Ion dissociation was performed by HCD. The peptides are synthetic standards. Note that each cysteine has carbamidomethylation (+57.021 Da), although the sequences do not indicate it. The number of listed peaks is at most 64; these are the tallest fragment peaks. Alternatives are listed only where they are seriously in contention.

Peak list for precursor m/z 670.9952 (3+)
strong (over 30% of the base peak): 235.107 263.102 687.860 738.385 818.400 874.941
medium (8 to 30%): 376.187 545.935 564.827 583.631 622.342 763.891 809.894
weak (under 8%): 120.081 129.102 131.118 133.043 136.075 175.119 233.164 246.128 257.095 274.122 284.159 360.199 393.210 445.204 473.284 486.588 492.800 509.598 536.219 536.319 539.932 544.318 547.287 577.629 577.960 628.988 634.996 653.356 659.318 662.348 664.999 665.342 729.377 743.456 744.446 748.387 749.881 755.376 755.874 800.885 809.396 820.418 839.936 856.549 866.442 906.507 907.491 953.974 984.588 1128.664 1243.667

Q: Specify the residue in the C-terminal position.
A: Arginine, R.

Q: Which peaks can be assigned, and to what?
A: {"120.081": "F immonium", "133.043": "C(cam) immonium", "175.119": "y1", "235.107": "a2", "246.128": "int. LC-CO", "263.102": "b2", "274.122": "int. LC", "360.199": "y3", "376.187": "b3", "473.284": "y4", "492.800": "y10++", "536.219": "b4", "536.319": "y11++", "544.318": "y5", "545.935": "y16+++", "564.827": "y12++", "583.631": "y17+++", "622.342": "y13++", "664.999": "precursor-H2O+++", "687.860": "y14++", "729.377": "y15-H2O++", "738.385": "y15++", "743.456": "y7", "809.396": "y16-H2O++", "809.894": "y16-NH3++", "818.400": "y16++", "874.941": "y17++", "984.588": "y10", "1243.667": "y13"}

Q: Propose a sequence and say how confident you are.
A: DFLCTMDGSGALAKALANR - 99%